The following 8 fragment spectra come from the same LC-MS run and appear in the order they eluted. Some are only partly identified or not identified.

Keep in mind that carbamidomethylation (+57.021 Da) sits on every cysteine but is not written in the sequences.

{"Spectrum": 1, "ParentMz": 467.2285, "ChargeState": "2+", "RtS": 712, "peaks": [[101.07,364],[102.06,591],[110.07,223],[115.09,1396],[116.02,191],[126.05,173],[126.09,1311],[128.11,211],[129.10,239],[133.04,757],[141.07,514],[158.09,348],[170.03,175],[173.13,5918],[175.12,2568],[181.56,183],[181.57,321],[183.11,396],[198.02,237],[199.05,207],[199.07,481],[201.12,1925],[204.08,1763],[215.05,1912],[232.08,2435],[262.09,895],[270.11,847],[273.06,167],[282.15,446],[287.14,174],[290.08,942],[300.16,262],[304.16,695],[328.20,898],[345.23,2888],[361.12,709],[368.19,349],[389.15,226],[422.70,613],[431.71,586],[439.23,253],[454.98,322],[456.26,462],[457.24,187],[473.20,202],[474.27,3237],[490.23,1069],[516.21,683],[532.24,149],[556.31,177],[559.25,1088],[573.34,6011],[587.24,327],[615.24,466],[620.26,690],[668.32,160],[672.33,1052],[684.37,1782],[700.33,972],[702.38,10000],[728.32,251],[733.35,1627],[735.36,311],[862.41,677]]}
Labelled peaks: {"y1 +R": 175.12, "y2 +K[+42.0106]": 345.23, "y3 +E": 474.27, "y4 +V": 573.34, "y5 +E": 702.38, "y6 +C": 862.41, "y6 2+": 431.71, "b2 +AC": 232.08, "b3 +E": 361.12, "y1-NH3": 158.09, "y2-NH3": 328.20, "y3-H2O": 456.26, "y3-NH3": 457.24, "y4-NH3": 556.31, "y5-H2O": 684.37, "y6-H2O 2+": 422.70, "a2": 204.08, "int CE-CO": 262.09, "int EK[+42.0106]-H2O": 282.15, "int CE": 290.08, "int EK[+42.0106]": 300.16, "int CEV": 389.15, "immonium E": 102.06, "immonium K(ac)-NH3": 126.09, "immonium C(cam)": 133.04}
Best hit: ACEVEK[+42.0106]R
Chance of being right: 99%

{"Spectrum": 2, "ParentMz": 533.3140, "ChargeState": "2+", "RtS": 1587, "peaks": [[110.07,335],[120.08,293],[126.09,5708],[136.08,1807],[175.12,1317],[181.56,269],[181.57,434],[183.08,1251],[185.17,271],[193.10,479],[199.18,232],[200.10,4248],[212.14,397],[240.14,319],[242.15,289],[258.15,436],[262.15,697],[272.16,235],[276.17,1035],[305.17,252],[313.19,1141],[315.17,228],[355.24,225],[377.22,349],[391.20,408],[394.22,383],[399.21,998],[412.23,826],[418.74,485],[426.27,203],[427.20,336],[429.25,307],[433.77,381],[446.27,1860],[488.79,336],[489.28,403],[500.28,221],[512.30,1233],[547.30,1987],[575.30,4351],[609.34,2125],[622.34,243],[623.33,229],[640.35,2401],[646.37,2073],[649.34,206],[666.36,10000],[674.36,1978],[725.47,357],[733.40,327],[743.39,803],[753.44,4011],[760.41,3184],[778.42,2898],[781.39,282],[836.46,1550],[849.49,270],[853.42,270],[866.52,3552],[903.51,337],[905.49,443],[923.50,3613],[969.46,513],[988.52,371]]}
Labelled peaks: {"y1 +R": 175.12, "y2 +S": 262.15, "y3 +H": 399.21, "y4 +I": 512.30, "y5 +Q": 640.35, "y6 +L": 753.44, "y6 2+": 377.22, "y7 +I": 866.52, "y7 2+": 433.77, "b2 +AQ": 200.10, "b3 +I": 313.19, "b4 +L": 426.27, "y5-H2O": 622.34, "y5-NH3": 623.33, "y7-NH3": 849.49, "y8-H2O 2+": 488.79, "y8-NH3 2+": 489.28, "b2-NH3": 183.08, "int QIL": 355.24, "immonium H": 110.07}
Best hit: AQILQIHSR
Chance of being right: 99%

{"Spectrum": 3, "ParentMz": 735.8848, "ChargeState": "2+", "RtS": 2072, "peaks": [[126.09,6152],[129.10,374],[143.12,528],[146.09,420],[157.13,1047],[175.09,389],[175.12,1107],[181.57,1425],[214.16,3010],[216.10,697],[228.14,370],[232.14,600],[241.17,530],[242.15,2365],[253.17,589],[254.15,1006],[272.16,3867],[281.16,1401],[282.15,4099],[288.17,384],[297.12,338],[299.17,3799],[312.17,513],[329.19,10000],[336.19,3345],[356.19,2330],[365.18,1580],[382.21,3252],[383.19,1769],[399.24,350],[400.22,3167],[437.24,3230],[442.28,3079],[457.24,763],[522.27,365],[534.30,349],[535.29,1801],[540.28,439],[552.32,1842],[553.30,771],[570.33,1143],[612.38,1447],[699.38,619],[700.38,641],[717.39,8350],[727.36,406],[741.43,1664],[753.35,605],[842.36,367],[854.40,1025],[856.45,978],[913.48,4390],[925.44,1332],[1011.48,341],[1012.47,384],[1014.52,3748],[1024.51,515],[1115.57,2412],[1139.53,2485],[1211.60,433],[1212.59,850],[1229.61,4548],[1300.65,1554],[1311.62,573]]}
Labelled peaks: {"y1 +R": 175.12, "y2 +G": 232.14, "y3 +P": 329.19, "y4 +I": 442.28, "y6 +GI": 612.38, "y7 +E": 741.43, "y8 +D": 856.45, "y9 +G": 913.48, "y10 +T": 1014.52, "y11 +T": 1115.57, "y12 +N": 1229.61, "y13 +A": 1300.65, "b2 +K[+42.0106]A": 242.15, "b3 +N": 356.19, "b4 +T": 457.24, "y3-NH3": 312.17, "y12-H2O": 1211.60, "y12-NH3": 1212.59, "b5-H2O": 540.28, "b8-NH3": 842.36, "b10-H2O": 1011.48, "b10-NH3": 1012.47, "a1": 143.12, "a2": 214.16, "parent-NH3 2+": 727.36, "int NT": 216.10, "immonium K(ac)-NH3": 126.09}
Best hit: K[+42.0106]ANTTGDEGIIPGR
Chance of being right: 99%

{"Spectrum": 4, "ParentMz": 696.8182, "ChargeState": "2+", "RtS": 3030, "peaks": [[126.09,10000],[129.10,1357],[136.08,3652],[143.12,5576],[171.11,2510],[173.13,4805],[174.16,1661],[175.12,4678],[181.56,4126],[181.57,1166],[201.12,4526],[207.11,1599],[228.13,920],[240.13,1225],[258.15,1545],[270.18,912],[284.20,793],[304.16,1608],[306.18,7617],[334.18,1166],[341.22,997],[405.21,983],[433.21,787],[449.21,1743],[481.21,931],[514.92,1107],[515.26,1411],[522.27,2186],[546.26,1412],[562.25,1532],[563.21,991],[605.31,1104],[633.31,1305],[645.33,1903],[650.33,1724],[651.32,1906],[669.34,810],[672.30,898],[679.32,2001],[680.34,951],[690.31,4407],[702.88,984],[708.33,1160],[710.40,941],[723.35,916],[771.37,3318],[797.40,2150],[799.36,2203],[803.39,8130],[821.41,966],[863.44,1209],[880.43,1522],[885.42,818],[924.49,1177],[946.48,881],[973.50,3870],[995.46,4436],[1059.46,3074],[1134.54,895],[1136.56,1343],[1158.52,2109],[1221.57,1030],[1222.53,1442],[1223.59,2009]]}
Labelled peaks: {"y1 +R": 175.12, "y2 +E": 304.16, "y4 +AF": 522.27, "y5 +Q": 650.33, "y6 +F": 797.40, "y8 +DM[+15.9949]": 1059.46, "y9 +Y": 1222.53, "b2 +K[+42.0106]Y": 334.18, "b3 +D": 449.21, "y5-NH3": 633.31, "y7-CH4SO": 880.43, "y8-CH4SO": 995.46, "y9-CH4SO": 1158.52, "a1": 143.12, "a2": 306.18, "immonium K(ac)-NH3": 126.09, "immonium Y": 136.08}
Best hit: K[+42.0106]YDM[+15.9949]FQAFER
Chance of being right: 95%

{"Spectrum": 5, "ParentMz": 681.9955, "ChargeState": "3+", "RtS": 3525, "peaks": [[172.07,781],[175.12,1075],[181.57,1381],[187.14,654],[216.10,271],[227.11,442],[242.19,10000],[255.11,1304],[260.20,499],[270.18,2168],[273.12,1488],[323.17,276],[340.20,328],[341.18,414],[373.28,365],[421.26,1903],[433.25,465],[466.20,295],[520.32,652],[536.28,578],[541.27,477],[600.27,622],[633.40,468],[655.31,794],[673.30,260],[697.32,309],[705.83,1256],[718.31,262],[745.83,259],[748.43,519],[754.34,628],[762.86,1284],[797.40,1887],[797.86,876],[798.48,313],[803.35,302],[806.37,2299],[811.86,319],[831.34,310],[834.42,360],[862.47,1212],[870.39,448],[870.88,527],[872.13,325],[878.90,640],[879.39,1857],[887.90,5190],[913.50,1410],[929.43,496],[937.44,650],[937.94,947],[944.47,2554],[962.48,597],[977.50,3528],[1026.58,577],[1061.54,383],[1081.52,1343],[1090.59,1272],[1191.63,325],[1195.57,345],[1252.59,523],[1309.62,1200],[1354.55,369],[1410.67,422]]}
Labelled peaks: {"y1 +R": 175.12, "y3 +FV": 421.26, "y4 +D": 536.28, "y6 +NF": 797.40, "y7 +F": 944.47, "y8 +H": 1081.52, "y8 2+": 541.27, "y9 +N": 1195.57, "y10 +G": 1252.59, "y11 +G": 1309.62, "y11 2+": 655.31, "y12 +T": 1410.67, "y12 2+": 705.83, "y13 2+ +N": 762.86, "y14 2+ +S": 806.37, "y15 2+ +Y": 887.90, "y16 2+ +V": 937.44, "b2 +K[+42.0106]V": 270.18, "b3 +Y": 433.25, "y12-NH3 2+": 697.32, "y13-NH3 2+": 754.34, "y14-NH3 2+": 797.86, "y15-H2O 2+": 878.90, "y15-NH3 2+": 879.39, "a2": 242.19, "int GN": 172.07, "int NT": 216.10, "int NTG-H2O": 255.11, "int NTG": 273.12, "int YSNT": 466.20, "y16 2+ iso1": 937.94}
Best hit: K[+42.0106]VYSNTGGNHFNFDFVR
Chance of being right: 99%

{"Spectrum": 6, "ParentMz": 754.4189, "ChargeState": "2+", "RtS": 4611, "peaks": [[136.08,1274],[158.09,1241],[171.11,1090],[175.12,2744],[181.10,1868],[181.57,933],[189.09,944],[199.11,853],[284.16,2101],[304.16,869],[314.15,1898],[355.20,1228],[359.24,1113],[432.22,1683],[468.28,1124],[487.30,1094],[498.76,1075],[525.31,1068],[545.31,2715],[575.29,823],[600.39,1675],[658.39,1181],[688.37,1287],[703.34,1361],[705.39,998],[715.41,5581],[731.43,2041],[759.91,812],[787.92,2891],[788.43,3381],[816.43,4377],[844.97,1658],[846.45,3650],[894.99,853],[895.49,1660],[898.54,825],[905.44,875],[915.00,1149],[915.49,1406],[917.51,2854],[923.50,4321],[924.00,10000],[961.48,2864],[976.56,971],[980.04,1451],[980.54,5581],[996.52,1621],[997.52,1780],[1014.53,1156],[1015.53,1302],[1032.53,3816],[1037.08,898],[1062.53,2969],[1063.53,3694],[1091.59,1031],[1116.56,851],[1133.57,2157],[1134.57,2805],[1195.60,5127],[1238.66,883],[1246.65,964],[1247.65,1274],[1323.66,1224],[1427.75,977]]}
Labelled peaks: {"y1 +R": 175.12, "y8": 976.56, "y9 +D": 1091.59, "y10 +F": 1238.66, "b2 +LG": 171.11, "y1-NH3": 158.09}
Best hit: LGVFDSFQK[+42.0106]GVLR
Chance of being right: 90%

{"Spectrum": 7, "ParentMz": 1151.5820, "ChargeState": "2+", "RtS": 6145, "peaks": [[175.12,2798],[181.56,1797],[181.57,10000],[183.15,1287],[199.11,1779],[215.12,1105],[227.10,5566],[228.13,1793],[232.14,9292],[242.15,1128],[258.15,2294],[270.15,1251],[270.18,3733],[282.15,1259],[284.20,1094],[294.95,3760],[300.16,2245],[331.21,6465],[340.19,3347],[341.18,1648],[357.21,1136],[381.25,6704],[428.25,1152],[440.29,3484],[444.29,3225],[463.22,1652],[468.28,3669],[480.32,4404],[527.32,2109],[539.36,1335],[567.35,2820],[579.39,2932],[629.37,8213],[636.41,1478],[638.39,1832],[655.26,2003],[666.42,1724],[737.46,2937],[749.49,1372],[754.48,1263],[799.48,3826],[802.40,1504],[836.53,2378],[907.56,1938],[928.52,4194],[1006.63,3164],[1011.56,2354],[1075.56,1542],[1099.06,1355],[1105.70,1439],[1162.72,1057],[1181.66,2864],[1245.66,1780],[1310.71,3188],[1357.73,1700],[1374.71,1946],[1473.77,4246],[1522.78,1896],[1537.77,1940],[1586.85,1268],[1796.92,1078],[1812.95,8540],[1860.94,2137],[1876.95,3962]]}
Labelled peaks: {"y1 +R": 175.12, "b6": 655.26, "y7-NH3": 802.40, "y12-CH4SO": 1357.73, "y16-NH3": 1860.94}
Best hit: [-17.0265]-QELADDLITK[+42.0106]M[+15.9949]LASDESLLR
Chance of being right: 60%
Alternative assignments: something else (prob. 40%)

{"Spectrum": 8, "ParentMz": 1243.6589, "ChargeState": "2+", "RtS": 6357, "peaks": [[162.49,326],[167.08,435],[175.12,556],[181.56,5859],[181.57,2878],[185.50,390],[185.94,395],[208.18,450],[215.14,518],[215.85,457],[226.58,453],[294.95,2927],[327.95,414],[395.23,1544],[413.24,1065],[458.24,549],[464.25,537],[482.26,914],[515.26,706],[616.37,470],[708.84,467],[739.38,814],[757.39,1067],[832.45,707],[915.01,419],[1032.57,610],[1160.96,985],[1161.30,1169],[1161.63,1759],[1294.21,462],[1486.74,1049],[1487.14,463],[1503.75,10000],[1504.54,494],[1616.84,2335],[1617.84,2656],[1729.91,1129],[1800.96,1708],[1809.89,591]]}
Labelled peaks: {"y1 +R": 175.12, "y7": 832.45, "y9 +TV": 1032.57, "y13": 1503.75, "y14 +L": 1616.84, "y15 +L": 1729.91, "y16 +A": 1800.96, "b3 +EIK[+42.0106]": 413.24, "b6 +SWA": 757.39, "b3-H2O": 395.23, "b4-H2O": 482.26, "b6-H2O": 739.38, "a2": 215.14, "int SWAL": 458.24, "int K[+42.0106]SWA": 515.26, "y14 iso1": 1617.84}
Best hit: EIK[+42.0106]SWALLPNMETVLNSLTER
Chance of being right: 90%

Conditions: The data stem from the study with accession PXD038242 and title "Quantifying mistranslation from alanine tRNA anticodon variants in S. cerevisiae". The sample was obtained from Saccharomyces cerevisiae. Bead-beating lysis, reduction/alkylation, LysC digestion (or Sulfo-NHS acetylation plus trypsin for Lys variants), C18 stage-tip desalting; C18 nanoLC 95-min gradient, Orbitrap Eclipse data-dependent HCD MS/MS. Recorded for this sample: material: cells; medium: medium lacking leucine and uracil. The digestion used trypsin. The instrument in this experiment was Orbitrap Eclipse; ions were fragmented by HCD.